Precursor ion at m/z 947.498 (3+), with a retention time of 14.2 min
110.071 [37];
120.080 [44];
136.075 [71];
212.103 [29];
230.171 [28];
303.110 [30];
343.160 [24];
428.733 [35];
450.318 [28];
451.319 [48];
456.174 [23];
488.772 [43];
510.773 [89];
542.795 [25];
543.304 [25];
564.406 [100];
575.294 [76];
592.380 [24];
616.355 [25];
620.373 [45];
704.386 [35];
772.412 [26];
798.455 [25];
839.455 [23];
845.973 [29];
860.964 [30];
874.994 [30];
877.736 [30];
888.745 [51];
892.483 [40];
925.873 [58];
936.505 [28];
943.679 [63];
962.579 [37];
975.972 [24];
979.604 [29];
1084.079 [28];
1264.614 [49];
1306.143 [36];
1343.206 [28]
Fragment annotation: 451.319 y_1, 564.406 y_2, 979.604 y_6, 620.373 b_3, 892.483 b_6, 1264.614 b_9, 962.579 y_6-NH3, 592.380 a_3, 303.110 int MNG, 120.080 immonium F, 136.075 immonium Y
Potential peptides:
1) [TMTpro]-PAFGTNQEDYASYIMNGIIK[TMTpro] (confidence 90%)
Mods: a TMTpro tag on the N-terminus and a TMTpro tag on K20
Formula: C116[13C]14H200N26[15N]4O38S
Matched intensity: 33%
Bonds covered: 6 of 19
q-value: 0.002
Protein match: Vesicle-fusing ATPase (NSF, P46459)
Protein positions: 490-509
Organism: Homo sapiens
Neutral mass: 2839.472 Da
Stretches of unproven order: P1-F3, G4-N6, Q7-D9, Y10-I14, M15-I18

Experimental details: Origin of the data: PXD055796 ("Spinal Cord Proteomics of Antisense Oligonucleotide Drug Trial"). The sample was taken from Homo sapiens. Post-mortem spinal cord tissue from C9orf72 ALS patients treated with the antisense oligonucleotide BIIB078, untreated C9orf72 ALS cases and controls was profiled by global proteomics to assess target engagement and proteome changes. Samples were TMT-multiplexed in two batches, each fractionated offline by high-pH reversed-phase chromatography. Sample conditions: run type: fraction series; material: spinal cord tissue; extract: high-pH reversed-phase peptide fraction; fraction: 23. Digestion enzyme: trypsin. Fragment spectra were generated by HCD and measured on Orbitrap Astral.